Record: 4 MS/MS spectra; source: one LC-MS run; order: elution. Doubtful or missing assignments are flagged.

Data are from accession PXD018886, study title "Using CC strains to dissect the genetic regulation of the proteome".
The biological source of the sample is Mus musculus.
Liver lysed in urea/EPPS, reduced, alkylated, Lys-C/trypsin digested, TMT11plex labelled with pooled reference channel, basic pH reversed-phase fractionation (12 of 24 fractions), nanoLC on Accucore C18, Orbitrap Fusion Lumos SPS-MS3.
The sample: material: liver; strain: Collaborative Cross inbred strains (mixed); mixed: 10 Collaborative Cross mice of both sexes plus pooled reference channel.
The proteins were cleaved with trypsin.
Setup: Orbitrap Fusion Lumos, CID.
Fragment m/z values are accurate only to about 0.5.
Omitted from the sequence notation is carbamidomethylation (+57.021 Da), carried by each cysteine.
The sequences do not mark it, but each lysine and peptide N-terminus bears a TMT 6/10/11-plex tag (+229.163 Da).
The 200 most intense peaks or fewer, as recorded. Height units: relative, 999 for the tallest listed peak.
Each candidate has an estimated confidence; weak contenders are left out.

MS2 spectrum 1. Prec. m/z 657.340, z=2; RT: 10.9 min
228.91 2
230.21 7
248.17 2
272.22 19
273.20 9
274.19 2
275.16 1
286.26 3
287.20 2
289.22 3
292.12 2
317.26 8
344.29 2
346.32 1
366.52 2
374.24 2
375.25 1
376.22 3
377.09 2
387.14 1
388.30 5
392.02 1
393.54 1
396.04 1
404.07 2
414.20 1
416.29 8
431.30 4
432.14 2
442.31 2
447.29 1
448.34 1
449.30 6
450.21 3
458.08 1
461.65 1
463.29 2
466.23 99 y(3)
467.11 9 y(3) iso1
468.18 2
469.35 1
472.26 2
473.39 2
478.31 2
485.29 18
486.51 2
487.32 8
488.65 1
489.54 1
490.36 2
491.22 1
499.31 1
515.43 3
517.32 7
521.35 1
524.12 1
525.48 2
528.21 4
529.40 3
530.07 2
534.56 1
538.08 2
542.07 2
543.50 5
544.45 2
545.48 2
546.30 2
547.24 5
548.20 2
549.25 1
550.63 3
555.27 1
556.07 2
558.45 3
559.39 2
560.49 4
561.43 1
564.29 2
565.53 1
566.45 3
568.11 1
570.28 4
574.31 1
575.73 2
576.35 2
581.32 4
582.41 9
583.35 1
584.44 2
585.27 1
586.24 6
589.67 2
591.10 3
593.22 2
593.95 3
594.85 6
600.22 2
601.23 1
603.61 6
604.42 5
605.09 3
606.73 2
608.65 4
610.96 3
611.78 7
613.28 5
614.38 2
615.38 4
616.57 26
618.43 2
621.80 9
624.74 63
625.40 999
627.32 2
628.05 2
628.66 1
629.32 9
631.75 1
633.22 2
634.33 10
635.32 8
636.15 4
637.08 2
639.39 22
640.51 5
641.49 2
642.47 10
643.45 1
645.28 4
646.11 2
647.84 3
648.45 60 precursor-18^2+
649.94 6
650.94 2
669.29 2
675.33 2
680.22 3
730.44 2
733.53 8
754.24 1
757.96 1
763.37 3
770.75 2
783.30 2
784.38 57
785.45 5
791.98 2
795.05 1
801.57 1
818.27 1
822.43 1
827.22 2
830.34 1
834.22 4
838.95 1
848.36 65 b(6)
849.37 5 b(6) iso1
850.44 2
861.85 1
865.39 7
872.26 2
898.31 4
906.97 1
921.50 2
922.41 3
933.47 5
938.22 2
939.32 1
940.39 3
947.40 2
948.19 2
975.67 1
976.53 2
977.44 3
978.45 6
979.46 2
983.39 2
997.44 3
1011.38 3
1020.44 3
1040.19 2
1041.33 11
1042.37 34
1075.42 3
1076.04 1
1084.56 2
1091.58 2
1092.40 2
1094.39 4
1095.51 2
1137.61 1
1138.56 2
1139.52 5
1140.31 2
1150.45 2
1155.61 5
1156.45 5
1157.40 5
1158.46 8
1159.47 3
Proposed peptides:
1. SVAM(ox)VDYQR (0.60)

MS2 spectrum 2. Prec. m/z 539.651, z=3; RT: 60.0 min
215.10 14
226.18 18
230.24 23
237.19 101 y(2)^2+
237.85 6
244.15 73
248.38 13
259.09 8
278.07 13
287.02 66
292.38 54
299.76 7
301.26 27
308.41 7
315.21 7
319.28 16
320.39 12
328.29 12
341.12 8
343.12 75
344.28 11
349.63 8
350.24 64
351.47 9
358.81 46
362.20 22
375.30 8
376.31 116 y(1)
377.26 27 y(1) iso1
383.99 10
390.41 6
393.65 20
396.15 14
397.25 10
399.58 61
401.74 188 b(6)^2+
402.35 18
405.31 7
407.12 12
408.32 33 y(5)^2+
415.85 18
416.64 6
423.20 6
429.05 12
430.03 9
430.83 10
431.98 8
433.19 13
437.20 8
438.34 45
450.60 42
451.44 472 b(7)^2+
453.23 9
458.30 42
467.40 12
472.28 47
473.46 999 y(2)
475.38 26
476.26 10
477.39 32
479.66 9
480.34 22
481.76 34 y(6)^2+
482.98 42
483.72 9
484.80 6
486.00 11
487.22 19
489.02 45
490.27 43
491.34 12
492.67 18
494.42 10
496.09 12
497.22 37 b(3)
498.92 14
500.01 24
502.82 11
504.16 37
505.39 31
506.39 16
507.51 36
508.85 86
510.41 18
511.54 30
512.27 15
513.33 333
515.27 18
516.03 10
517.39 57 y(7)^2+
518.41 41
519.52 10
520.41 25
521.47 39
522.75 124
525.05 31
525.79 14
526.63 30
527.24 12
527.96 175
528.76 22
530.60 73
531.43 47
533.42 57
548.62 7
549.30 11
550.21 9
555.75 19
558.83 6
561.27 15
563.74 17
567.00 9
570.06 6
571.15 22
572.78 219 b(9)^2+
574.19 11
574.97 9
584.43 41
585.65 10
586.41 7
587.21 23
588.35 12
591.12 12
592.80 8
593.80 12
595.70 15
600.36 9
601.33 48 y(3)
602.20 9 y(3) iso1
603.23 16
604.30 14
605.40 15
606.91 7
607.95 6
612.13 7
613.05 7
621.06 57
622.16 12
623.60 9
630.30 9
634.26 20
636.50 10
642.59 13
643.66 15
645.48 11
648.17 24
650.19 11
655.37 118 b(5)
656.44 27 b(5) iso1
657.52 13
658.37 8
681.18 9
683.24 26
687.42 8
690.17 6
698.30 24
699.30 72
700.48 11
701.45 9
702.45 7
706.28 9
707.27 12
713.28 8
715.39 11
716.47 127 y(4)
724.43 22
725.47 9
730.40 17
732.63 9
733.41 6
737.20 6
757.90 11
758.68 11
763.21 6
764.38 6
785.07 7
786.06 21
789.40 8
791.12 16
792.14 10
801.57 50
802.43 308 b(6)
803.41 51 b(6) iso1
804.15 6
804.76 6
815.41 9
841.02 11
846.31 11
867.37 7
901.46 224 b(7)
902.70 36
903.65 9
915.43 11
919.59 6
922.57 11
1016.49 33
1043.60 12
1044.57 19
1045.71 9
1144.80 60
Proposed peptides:
1. PGLSAFVDQPK (0.99)
PTMs: only the fixed ones; Residues whose order the peaks leave open: P1-L3

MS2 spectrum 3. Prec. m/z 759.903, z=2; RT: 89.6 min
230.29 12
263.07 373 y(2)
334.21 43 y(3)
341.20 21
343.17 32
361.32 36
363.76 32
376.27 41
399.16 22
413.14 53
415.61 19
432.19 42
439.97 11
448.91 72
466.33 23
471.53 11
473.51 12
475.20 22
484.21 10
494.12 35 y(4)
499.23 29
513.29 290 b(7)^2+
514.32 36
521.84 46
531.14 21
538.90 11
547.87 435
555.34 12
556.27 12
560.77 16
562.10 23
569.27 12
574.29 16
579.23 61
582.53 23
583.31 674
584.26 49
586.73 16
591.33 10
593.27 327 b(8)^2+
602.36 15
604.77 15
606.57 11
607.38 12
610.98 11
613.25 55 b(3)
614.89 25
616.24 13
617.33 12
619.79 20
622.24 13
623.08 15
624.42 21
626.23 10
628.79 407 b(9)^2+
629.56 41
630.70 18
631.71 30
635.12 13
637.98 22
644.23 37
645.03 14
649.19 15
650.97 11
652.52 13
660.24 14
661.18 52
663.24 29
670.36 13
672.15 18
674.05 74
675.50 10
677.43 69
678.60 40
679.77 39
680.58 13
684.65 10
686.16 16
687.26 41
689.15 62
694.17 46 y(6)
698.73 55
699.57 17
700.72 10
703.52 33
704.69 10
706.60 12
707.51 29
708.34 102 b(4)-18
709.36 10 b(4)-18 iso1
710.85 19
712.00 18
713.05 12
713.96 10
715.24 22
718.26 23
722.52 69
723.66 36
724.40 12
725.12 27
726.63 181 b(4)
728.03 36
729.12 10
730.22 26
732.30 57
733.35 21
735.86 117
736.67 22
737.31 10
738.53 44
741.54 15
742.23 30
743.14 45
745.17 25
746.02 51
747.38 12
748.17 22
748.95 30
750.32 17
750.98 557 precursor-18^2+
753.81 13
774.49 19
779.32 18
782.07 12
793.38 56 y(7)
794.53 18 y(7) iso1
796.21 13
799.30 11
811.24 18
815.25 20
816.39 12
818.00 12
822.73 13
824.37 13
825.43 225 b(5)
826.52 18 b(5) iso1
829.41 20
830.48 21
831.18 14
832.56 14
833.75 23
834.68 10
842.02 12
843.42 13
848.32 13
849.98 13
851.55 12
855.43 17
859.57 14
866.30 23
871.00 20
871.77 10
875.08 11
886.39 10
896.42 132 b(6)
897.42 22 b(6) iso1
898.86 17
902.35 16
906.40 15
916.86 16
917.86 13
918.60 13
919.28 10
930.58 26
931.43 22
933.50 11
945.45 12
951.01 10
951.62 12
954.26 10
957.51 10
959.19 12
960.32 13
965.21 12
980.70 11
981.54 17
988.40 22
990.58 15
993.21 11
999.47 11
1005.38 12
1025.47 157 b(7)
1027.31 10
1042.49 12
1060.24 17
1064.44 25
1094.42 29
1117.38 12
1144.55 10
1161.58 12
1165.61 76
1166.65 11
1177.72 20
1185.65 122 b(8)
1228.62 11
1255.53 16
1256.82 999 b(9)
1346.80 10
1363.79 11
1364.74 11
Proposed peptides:
1. FHVIVAECAPF (0.99)
PTMs: only the fixed ones; Residues whose order the peaks leave open: F1-V3, P10-F11

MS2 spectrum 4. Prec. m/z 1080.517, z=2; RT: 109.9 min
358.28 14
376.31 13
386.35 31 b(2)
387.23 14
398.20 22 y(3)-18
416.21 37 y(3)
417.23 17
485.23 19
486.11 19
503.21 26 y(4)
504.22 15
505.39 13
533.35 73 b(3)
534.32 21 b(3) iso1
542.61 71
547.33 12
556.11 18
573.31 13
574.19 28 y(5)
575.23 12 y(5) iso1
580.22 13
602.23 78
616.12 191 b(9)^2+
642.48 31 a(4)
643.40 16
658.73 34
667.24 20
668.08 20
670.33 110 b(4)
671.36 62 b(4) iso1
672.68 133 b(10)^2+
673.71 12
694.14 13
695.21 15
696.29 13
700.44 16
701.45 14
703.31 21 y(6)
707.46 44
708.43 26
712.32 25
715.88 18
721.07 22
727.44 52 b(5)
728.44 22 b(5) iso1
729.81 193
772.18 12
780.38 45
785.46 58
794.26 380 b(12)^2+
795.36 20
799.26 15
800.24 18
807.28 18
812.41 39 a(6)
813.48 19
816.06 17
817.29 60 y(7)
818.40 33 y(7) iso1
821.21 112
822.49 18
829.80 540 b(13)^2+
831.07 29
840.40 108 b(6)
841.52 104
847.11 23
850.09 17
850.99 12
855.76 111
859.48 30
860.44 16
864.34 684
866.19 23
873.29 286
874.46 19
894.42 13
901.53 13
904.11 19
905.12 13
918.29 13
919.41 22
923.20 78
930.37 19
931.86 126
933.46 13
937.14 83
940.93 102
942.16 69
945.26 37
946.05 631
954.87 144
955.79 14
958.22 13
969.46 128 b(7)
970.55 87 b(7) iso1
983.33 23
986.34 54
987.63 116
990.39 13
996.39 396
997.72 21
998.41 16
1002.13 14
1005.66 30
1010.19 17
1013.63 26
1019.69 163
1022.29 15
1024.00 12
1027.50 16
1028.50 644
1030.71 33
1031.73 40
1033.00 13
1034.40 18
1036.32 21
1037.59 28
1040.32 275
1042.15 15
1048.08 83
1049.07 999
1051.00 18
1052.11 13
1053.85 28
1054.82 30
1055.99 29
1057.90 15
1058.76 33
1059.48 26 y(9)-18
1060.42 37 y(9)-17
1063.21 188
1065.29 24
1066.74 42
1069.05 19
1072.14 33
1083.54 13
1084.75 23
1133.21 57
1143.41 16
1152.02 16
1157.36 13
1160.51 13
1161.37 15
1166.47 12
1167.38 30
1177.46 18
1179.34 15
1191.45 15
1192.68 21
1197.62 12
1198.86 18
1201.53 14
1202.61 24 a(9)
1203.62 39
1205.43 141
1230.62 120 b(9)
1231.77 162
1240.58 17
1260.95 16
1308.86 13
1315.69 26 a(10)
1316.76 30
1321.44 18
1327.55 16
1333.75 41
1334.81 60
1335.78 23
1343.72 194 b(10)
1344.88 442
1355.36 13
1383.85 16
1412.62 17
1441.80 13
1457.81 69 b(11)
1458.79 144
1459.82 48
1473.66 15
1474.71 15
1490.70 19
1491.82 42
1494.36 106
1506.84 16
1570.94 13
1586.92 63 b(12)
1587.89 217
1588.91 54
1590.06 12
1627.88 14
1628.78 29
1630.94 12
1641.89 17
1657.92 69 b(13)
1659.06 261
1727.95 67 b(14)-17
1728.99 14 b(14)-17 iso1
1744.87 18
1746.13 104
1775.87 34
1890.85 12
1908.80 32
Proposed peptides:
1. GVFHGIENFINEASYM(ox)S (0.99)
PTMs: oxidation on M16; Residues whose order the peaks leave open: G1-V2, N8-F9, Y15-S17